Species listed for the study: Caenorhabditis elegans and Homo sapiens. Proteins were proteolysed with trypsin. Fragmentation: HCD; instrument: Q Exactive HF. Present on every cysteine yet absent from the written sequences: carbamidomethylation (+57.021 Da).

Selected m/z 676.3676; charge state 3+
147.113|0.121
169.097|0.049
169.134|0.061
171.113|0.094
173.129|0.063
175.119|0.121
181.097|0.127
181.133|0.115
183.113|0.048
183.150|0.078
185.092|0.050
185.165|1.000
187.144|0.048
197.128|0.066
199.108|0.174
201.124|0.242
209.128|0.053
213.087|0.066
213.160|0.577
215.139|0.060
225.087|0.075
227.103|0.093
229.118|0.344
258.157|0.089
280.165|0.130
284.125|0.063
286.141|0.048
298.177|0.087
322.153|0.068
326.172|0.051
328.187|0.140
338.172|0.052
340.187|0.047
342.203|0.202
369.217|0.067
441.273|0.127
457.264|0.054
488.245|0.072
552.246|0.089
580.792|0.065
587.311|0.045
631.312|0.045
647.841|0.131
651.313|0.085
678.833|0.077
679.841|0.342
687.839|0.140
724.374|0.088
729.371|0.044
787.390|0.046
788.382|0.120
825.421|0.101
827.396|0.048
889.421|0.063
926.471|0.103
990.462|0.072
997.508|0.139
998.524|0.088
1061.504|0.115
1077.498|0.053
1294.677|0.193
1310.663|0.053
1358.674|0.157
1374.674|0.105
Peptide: LVLDIVPTVATTHVTEM(+31.99)R, unlikely
Observed mass: 2026.081 Da
Explained peaks:
147.113|0.121 = none
169.097|0.049 = none
169.134|0.061 = none
171.113|0.094 = none
173.129|0.063 = none
175.119|0.121 = y1
181.097|0.127 = none
181.133|0.115 = none
183.113|0.048 = none
183.150|0.078 = none
185.092|0.050 = none
185.165|1.000 = a2
187.144|0.048 = none
197.128|0.066 = none
199.108|0.174 = none
201.124|0.242 = none
209.128|0.053 = none
213.087|0.066 = none
213.160|0.577 = b2
215.139|0.060 = none
225.087|0.075 = none
227.103|0.093 = none
229.118|0.344 = none
258.157|0.089 = none
280.165|0.130 = internal VPT-H2O
284.125|0.063 = none
286.141|0.048 = none
298.177|0.087 = internal VPT
322.153|0.068 = none
326.172|0.051 = none
328.187|0.140 = internal VLD
338.172|0.052 = none
340.187|0.047 = none
342.203|0.202 = internal LDI
369.217|0.067 = internal PTVA
441.273|0.127 = b4
457.264|0.054 = none
488.245|0.072 = none
552.246|0.089 = none
580.792|0.065 = none
587.311|0.045 = none
631.312|0.045 = none
647.841|0.131 = none
651.313|0.085 = none
678.833|0.077 = y12-H2O++
679.841|0.342 = none
687.839|0.140 = y12++
724.374|0.088 = none
729.371|0.044 = none
787.390|0.046 = none
788.382|0.120 = none
825.421|0.101 = none
827.396|0.048 = none
889.421|0.063 = none
926.471|0.103 = none
990.462|0.072 = none
997.508|0.139 = none
998.524|0.088 = none
1061.504|0.115 = none
1077.498|0.053 = y9
1294.677|0.193 = none
1310.663|0.053 = none
1358.674|0.157 = none
1374.674|0.105 = y12